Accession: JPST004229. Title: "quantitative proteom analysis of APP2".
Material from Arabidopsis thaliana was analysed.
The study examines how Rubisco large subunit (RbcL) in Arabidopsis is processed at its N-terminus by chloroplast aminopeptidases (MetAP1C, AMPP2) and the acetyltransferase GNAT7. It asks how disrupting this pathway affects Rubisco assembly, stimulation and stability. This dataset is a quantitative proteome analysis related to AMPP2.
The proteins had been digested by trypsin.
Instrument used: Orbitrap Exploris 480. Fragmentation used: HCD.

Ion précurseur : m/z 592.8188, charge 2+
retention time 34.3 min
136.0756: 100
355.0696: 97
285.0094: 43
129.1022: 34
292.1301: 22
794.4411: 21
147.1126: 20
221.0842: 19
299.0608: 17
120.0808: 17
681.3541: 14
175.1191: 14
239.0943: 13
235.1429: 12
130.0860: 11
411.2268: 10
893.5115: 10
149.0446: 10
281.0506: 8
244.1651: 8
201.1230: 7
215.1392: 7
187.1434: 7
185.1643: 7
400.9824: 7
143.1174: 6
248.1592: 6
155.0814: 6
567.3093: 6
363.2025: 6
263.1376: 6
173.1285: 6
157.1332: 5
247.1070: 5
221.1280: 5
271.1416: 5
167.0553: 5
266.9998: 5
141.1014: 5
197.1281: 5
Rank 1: GAYVINGVYTK
ID confidence: 0.99
Modifications: none | Formula: C55H85N13O16 | Error: -0.6 ppm | Matched intensity: 42% | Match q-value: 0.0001 | Precursor neutral mass: 1183.623 Da
Matched peaks: 129.1022 = y1-H2O, 130.0860 = y1-NH3, 136.0756 = imm Y, 147.1126 = y1, 248.1592 = y2, 271.1416 = internal NGV, 292.1301 = b3, 411.2268 = y3, 567.3093 = y5, 681.3541 = y6, 794.4411 = y7, 893.5115 = y8